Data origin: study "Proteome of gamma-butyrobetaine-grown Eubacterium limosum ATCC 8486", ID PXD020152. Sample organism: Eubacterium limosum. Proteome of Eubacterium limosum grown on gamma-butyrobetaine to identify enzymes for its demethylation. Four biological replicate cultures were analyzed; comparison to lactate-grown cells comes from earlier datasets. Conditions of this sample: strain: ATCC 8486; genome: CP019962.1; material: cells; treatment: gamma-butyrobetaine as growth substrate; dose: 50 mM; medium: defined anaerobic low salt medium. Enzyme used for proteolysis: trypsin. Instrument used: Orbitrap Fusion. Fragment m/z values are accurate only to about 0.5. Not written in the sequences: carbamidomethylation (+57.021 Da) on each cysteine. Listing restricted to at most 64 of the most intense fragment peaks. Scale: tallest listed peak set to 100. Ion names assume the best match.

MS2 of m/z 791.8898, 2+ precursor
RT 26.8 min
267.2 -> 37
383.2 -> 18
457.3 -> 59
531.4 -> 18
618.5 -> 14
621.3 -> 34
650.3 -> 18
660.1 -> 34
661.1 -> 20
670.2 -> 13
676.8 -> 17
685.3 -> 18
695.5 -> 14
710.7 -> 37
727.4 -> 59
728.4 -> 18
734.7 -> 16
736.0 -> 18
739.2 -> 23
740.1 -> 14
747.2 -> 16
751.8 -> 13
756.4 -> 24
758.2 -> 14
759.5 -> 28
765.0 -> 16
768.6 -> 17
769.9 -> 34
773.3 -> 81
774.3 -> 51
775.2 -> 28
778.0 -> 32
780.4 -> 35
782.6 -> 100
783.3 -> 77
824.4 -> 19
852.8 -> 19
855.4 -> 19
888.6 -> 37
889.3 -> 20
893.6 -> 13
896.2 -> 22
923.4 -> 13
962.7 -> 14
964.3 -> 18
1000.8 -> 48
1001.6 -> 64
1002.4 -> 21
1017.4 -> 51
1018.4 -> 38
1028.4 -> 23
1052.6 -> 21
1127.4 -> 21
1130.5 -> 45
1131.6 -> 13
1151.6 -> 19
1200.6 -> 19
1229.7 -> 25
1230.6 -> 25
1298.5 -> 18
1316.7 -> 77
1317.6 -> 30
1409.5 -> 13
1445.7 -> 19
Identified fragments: 531.4 is y4+ | 660.1 is y5+ | 759.5 is y6+ | 888.6 is y7+ | 1017.4 is y8+ | 1130.5 is y9+ | 1229.7 is y10+ | 1316.7 is y11+ | 1445.7 is y12+ | 267.2 is b2+ | 695.5 is b6+ | 824.4 is b7+ | 923.4 is b8+ | 1052.6 is b9+ | 1151.6 is b10+ | 782.6 is p-H2O++ | 1018.4 is y8+ 13C | 1131.6 is y9+ 13C | 1317.6 is y11+ 13C
Interpretation: HESVIEEVEVQER, 0.99
Formula: C66H107N19O26
Calculated monoisotopic mass: 1581.7635 Da
Matched intensity: 34%
Backbone bonds with an ion: 10 of 12
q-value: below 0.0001